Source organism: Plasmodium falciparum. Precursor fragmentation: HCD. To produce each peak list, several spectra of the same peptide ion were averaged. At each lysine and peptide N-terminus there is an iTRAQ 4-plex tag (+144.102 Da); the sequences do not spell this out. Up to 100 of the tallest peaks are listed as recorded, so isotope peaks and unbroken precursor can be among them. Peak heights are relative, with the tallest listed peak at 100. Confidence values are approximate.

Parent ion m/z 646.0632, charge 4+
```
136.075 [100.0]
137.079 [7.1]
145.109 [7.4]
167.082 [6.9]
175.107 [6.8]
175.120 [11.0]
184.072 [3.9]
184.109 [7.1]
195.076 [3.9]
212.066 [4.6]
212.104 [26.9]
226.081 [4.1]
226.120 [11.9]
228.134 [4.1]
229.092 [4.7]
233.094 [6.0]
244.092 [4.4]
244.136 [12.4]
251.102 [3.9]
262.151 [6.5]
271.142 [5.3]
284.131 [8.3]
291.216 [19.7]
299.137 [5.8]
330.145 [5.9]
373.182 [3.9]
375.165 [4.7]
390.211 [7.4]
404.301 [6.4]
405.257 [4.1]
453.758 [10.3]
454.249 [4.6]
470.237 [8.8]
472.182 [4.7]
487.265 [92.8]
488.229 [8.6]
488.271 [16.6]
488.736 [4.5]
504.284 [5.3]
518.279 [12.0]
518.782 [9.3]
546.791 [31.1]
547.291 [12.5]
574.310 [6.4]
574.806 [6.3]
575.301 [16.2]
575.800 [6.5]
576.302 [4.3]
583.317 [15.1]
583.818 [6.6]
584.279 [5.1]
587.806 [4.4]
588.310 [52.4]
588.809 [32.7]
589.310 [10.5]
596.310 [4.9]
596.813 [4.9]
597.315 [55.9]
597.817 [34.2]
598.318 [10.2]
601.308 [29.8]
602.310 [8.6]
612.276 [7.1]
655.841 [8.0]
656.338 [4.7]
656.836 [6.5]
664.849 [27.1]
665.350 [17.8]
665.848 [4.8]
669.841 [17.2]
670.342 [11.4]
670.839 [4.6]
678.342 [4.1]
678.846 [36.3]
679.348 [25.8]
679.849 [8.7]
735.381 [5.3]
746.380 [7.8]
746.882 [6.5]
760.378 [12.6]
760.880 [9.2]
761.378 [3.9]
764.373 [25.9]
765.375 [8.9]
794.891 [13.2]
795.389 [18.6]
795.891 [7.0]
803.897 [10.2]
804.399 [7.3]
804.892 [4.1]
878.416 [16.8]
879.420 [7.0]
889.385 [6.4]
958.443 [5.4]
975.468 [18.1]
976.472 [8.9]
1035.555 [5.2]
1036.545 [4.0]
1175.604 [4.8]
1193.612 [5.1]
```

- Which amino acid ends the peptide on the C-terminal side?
  R = arginine.

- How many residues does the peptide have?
  19 amino acid residues.

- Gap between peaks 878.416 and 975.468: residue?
  A residue mass of 97.053, that of proline (P), matches the observed gap of 97.052.

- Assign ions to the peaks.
  136.08 imm(Y), 137.08 imm(Y) isotope, 145.11 intact tag, 175.12 y1, 184.11 int PN-CO, 212.10 int PN, 226.08 int NE-H2O, 226.12 int PQ, 229.09 int NN, 233.09 int YS-H2O, 244.09 int NE, 244.14 y4++, 251.10 int YS, 262.15 y2, 299.14 int SPN, 373.18 y3-NH3, 375.17 int PNY, 390.21 y3, 453.76 b5++, 470.24 y4-NH3, 487.27 y4, 488.27 y4 isotope, 518.28 b6++, 518.78 b6++ isotope, 546.79 b7++, 547.29 b7++ isotope, 584.28 y5-NH3, 588.31 b8-H2O++, 588.81 b8-H2O++ isotope, 589.31 b8-H2O++ 2nd isotope, 597.32 b8++, 597.82 b8++ isotope, 598.32 b8++ 2nd isotope, 601.31 y5, 602.31 y5 isotope, 669.84 b9-H2O++, 670.34 b9-H2O++ isotope, 670.84 b9-H2O++ 2nd isotope, 678.85 b9++, 679.35 b9++ isotope, 679.85 b9++ 2nd isotope, 760.38 b10++, 760.88 b10++ isotope, 761.38 b10++ 2nd isotope, 764.37 y6, 765.38 y6 isotope, 794.89 b11-H2O++, 795.39 b11-H2O++ isotope, 795.89 b11-H2O++ 2nd isotope, 803.90 b11++, 804.40 b11++ isotope, 804.89 b11++ 2nd isotope, 878.42 y7, 879.42 y7 isotope, 958.44 y8-NH3, 975.47 y8, 976.47 y8 isotope, 1035.56 b6, 1036.55 b6 isotope, 1175.60 b8-H2O, 1193.61 b8

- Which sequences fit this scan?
  FNKNNEGTYYSPNYNPQSR (confidence 99%)

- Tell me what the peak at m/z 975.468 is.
  m/z 975.468 is y8: the last 8 residues (PNYNPQSR), charge 1+.

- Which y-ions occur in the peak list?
  y1, y2, y3, y4, y5, y6, y7 and y8.